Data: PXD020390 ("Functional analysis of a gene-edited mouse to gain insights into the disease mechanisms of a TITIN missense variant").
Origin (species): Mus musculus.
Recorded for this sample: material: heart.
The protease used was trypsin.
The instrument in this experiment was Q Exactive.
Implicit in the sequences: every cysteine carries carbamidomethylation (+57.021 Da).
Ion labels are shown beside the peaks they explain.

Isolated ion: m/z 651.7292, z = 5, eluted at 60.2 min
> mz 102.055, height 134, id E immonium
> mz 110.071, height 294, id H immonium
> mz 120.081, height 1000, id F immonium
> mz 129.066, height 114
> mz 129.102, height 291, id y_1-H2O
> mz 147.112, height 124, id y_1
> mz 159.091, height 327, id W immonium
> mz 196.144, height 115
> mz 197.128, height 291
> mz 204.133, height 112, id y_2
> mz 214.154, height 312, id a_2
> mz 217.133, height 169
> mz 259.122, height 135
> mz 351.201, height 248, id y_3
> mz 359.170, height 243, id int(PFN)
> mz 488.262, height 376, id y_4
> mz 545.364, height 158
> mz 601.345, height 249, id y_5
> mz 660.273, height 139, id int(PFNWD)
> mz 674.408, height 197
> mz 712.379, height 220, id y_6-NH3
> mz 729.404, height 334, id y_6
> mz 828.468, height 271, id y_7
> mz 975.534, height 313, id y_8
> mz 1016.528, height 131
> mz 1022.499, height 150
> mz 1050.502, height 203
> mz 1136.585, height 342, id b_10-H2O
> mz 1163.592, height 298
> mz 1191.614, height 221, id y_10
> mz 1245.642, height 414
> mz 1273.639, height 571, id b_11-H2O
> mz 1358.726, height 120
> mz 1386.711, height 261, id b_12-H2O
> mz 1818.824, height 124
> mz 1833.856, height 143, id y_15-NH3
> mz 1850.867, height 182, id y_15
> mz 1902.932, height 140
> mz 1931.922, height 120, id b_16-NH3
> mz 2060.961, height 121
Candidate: QIFGQTTIHQHIPFNWDSEFVQLHFGK
Estimated probability: 90%
Alternatives: none close
Elemental formula: C153H216N40O40 | Monoisotopic mass: 3253.6098 Da | Intensity explained: 70% | Bond coverage: 10 of 26 | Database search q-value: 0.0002 | Protein match: Electrogenic aspartate/glutamate antiporter SLC25A13, mitochondrial (Slc25a13, Q9QXX4) | Observed mass: 3253.610 Da | Order taken from the database: Q1-I12, P13-D17, S18-E19